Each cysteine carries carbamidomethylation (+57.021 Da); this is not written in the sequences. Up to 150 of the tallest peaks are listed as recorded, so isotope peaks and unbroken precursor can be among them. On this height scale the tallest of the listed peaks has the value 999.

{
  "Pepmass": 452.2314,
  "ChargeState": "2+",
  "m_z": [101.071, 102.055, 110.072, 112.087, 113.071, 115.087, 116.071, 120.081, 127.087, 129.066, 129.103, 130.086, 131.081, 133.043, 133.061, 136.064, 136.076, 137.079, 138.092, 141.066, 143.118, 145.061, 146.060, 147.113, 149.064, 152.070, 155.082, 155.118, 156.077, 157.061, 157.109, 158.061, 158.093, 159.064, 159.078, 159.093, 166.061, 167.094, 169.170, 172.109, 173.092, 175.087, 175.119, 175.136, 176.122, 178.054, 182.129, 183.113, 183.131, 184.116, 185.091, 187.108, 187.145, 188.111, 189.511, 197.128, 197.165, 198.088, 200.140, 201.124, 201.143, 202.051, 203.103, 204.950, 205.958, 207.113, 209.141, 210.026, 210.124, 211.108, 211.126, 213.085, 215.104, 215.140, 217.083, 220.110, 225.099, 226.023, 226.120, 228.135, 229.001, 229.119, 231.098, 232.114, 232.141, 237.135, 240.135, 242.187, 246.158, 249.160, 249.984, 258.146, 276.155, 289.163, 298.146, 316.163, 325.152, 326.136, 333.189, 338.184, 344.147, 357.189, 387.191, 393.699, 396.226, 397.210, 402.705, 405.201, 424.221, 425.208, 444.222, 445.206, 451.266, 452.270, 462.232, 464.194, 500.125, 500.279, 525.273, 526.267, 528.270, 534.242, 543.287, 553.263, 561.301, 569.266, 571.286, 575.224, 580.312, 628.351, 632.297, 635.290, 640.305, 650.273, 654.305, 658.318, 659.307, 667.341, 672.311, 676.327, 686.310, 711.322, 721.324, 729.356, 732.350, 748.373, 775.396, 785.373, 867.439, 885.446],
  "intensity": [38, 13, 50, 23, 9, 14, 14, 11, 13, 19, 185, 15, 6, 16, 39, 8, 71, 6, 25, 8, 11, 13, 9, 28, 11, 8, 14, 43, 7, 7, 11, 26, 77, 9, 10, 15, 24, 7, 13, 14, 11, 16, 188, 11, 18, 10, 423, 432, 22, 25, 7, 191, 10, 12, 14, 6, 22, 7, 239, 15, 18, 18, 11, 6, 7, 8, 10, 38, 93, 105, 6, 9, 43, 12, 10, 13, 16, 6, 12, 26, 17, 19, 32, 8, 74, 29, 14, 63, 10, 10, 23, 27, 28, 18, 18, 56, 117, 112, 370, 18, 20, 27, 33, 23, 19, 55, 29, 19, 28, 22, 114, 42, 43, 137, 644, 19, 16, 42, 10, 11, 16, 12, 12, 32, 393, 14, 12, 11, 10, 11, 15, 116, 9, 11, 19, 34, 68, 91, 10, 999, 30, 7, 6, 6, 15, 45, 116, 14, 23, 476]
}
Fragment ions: 676.327 is y6, 462.232 is y4, 561.301 is y5, 333.189 is y3, 200.140 is a2, 187.108 is int. VD-CO, 175.119 is y1, 325.152 is b3-H2O, 775.396 is y7, 444.222 is y4-H2O, 326.136 is b3-NH3, 211.108 is b2-NH3, 210.124 is b2-H2O, 158.093 is y1-NH3, 232.141 is y2, 659.307 is y6-NH3, 316.163 is y3-NH3, 215.104 is int. VD, 445.206 is y4-NH3, 101.071 is a1, 658.318 is y6-H2O, 387.191 is int. VETG, 553.263 is b5-H2O, 231.098 is int. ET, 424.221 is b4-H2O, 228.135 is b2, 112.087 is immonium R-NH3, 425.208 is b4-NH3, 344.147 is int. DVE, 654.305 is b6-H2O, 229.119 is int. VE, 201.143 is a2 13C, 176.122 is y1 13C, 201.124 is int. VE-CO, 102.055 is immonium E, 188.111 is int. VD-CO 13C, 543.287 is y5-H2O, 203.103 is int. ET-CO, 157.109 is y1-H2O, 159.078 is int. TG, 141.066 is int. TG-H2O, 131.081 is int. TG-CO, 211.126 is b2-H2O 13C
Peptide: QVDVETGR
Chance of being right: 99%
Also possible: none in contention
Modifications: none
Calculated mass: 902.4458 Da
Precursor mass error: +2.8 ppm
Organism: Mus musculus

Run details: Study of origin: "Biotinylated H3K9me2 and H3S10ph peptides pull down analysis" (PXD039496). The origin of the sample is Mus musculus. Protease: trypsin. For these measurements the instrument was Orbitrap Fusion Lumos. Fragment m/z values are singly charged equivalents where a charge could be assigned, and as recorded otherwise.